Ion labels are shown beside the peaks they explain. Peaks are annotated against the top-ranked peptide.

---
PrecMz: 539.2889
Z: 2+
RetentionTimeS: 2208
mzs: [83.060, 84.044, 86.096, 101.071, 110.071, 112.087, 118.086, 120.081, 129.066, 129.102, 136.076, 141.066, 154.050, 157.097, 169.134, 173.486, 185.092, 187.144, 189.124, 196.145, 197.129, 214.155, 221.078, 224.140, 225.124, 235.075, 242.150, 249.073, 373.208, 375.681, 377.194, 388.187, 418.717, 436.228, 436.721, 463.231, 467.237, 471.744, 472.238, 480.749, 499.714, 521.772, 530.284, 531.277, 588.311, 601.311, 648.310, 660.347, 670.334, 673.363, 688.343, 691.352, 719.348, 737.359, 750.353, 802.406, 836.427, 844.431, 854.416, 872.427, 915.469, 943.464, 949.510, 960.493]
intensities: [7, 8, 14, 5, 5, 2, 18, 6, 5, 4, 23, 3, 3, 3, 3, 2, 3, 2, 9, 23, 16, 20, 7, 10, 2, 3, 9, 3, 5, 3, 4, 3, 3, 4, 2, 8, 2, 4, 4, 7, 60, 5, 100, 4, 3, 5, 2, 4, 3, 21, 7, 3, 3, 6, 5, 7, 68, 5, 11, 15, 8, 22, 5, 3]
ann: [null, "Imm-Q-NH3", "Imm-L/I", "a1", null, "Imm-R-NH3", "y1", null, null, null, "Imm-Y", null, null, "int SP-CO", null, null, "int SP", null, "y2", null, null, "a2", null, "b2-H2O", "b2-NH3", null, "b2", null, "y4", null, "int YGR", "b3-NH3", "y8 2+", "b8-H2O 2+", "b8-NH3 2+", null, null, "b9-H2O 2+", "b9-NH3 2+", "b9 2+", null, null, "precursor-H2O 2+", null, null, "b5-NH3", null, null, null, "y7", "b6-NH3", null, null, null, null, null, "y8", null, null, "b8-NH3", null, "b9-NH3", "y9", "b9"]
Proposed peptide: QLYGRSPSAV (0.99)
PTMs: none
Matched intensity: 64%
Backbone bonds with an ion: 6 of 9
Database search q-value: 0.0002
Precursor neutral mass: 1076.563 Da
Order not shown by the fragments: G4-S6, P7-S8

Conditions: Derived from Homo sapiens. Sample details: run type: fraction series; strain: SK-N-MC expressing HLA-A*02:01; material: cells; health: Ewing sarcoma; treatment: interferon gamma; dose: 100 IU/mL; time: 24 h; extract: HLA class I peptides (bb7.2 immunoprecipitation); fraction: 2. Enzyme field: none; sample not digested. Spectra from Orbitrap Fusion, fragmentation method HCD.